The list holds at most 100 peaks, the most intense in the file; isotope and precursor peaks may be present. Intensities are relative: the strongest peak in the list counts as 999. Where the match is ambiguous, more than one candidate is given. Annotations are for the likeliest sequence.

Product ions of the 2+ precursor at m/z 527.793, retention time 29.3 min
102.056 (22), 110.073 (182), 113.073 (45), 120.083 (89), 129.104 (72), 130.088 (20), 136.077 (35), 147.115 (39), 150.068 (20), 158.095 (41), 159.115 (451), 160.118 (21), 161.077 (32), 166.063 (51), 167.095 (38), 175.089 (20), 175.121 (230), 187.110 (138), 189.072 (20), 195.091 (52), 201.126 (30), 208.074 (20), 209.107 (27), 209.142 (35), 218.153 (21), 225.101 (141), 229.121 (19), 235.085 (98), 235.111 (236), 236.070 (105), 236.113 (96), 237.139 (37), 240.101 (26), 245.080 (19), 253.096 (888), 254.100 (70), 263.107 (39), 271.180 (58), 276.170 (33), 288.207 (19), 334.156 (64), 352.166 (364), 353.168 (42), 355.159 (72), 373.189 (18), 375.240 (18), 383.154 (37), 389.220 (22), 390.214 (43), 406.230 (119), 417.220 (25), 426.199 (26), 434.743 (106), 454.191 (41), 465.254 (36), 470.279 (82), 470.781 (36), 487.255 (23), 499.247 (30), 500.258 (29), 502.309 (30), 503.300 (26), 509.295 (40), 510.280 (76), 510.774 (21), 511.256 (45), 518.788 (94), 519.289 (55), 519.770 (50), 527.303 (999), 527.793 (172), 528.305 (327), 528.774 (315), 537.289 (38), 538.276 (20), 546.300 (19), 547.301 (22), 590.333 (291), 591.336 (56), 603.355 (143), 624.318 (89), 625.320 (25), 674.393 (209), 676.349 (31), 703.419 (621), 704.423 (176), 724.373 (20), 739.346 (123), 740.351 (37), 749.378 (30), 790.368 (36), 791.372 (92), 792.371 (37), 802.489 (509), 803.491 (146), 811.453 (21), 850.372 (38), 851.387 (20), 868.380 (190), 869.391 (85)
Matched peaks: {"253.096": "b2", "703.419": "y6", "802.489": "y7", "352.166": "b3", "590.333": "y5", "175.121": "y1", "110.073": "imm. H", "704.423": "y6 iso1", "527.793": "parent++", "803.491": "y7 iso1", "225.101": "a2", "235.085": "b2-H2O", "518.788": "parent-H2O++", "470.279": "y8++", "254.100": "b2 iso1", "334.156": "b3-H2O", "271.180": "y2-NH3", "591.336": "y5 iso1", "519.289": "parent-H2O++ iso1", "353.168": "b3 iso1", "158.095": "y1-NH3", "237.139": "internal HV", "465.254": "b4", "470.781": "y8++ iso1", "209.142": "internal HV-CO", "201.126": "internal IS", "503.300": "y4", "288.207": "y2", "375.240": "y3"}
Sequence: DHVISQSIR, very strong
Chemical formula: C44H75N15O15
Theoretical neutral mass: 1053.5567 Da
Intensity explained: 45%
Observed mass: 1053.571 Da
Likely interfering peptide: GMGHATLVDR (2+, m/z 528.77): b2 189.072, b4 383.154, y3 389.220, b5 454.191, y5 603.355, y6 674.393, y7 811.453

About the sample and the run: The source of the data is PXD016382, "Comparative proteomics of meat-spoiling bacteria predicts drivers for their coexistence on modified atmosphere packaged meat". The sample: material: bacterial cells; medium: meat simulation medium; time: exponential growth phase. Digestion protease: trypsin. The mass spectrometer used was Q Exactive HF-X, with HCD as the fragmentation method.